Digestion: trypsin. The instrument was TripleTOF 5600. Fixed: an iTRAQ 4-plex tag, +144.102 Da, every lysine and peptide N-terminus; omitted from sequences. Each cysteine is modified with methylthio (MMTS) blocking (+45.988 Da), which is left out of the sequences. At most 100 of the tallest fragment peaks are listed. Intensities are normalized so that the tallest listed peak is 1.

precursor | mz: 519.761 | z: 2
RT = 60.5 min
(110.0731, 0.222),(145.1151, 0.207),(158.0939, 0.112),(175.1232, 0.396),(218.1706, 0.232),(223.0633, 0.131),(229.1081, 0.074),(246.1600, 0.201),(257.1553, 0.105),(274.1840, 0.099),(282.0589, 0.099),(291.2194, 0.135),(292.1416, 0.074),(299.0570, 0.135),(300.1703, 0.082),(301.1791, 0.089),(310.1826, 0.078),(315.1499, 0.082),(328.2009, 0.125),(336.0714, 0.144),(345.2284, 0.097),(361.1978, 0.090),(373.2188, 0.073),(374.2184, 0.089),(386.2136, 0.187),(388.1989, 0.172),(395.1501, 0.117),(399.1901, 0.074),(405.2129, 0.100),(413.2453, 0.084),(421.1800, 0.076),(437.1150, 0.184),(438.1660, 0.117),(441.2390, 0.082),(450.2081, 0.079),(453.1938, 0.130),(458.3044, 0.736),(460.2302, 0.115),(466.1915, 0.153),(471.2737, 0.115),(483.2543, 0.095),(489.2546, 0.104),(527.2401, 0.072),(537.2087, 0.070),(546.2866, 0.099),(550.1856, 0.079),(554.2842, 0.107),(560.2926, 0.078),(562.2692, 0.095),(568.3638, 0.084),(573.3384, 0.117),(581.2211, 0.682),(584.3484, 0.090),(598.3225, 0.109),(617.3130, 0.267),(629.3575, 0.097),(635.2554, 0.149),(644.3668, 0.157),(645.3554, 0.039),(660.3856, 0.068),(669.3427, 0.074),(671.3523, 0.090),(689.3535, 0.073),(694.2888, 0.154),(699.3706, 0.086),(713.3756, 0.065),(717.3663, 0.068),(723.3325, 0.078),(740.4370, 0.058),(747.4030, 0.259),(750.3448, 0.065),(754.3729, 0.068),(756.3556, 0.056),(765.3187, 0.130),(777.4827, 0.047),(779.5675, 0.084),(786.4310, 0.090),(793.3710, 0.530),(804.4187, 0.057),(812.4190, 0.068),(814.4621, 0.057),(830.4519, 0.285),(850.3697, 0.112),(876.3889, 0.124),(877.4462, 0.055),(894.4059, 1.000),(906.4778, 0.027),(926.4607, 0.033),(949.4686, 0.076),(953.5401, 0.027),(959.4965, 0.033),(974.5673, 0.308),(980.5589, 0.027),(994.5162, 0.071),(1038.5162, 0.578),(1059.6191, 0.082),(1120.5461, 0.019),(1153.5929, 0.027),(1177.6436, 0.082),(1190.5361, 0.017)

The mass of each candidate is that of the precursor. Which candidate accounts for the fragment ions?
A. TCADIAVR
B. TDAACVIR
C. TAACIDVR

Best fit: A
Counting the matched b and y ions gives 11 for A, 2 for B and 3 for C.

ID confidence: 99%
Assigned peaks:
  158.0939 y1-NH3
  246.1600 b1
  274.1840 y2
  328.2009 y3-NH3
  336.0714 CAD internal
  345.2284 y3
  395.1501 b2
  458.3044 y4
  466.1915 b3
  573.3384 y5
  581.2211 b4
  644.3668 y6
  694.2888 b5
  793.3710 y7
  1038.5162 precursor